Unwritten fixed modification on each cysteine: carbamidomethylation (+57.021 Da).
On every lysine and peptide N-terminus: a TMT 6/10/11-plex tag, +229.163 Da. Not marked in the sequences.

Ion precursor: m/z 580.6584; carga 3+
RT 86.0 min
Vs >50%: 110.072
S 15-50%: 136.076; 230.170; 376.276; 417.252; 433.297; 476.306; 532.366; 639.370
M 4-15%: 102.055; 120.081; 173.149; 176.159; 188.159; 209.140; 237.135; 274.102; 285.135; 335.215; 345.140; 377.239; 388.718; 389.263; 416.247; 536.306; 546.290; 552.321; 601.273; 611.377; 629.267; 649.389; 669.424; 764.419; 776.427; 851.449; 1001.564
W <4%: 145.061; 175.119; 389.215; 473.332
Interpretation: FVYHLSDLCK
Certainty: near certain
PTMs: only the fixed ones; Elemental formula: C75[13C]8H128N16[15N]2O20S; Theoretical neutral mass: 1738.9482 Da; Backbone bonds with an ion: 9 of 9; Source protein: Joining chain of multimeric IgA and IgM (JCHAIN, A0A8C0Q3V1); Order not fixed by the main ion series: none
Assigned peaks: [(110.072, "imm. H"), (120.081, "imm. F"), (136.076, "imm. Y"), (230.170, "cleaved tag"), (376.276, "y1"), (377.239, "b1"), (388.718, "b4^2"), (476.306, "b2"), (536.306, "y2"), (546.290, "b7^2"), (611.377, "a3"), (639.370, "b3"), (649.389, "y3"), (764.419, "y4"), (776.427, "b4"), (851.449, "y5")]

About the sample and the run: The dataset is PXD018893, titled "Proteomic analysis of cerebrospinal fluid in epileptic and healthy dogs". Taxon: Canis lupus familiaris. Conditions of this sample: material: cerebrospinal fluid. Cleavage enzyme: trypsin. The measurements were made on Q Exactive Plus.